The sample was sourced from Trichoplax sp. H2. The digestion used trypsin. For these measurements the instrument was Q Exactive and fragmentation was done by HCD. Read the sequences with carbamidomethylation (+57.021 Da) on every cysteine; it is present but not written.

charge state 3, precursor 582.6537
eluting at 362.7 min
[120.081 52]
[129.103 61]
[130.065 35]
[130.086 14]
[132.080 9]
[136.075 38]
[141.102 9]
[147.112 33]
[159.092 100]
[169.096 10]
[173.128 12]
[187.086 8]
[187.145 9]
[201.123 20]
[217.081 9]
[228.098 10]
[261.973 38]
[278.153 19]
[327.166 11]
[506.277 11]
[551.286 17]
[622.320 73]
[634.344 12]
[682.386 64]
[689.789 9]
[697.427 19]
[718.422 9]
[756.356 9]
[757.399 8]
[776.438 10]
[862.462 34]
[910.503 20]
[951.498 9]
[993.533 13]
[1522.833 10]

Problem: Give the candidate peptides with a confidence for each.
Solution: SIRPLDIDTIASSVMK (confidence 99%)

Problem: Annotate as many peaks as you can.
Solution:
- 622.320: y6
- 682.386: b6
- 129.103: y1-18
- 147.112: y1
- 201.123: b2
- 910.503: b8
- 278.153: y2
- 551.286: y5
- 130.086: y1-17
- 993.533: b9-18
- 173.128: a2
- 506.277: b9^2

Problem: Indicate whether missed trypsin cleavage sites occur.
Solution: Zero missed sites.

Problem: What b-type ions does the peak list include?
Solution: b2, b6, b8 and b9.

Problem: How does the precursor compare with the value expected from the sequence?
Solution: The theoretical m/z is 582.6537, which gives an error of 0.0 ppm.

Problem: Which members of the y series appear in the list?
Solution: y1, y2, y5 and y6.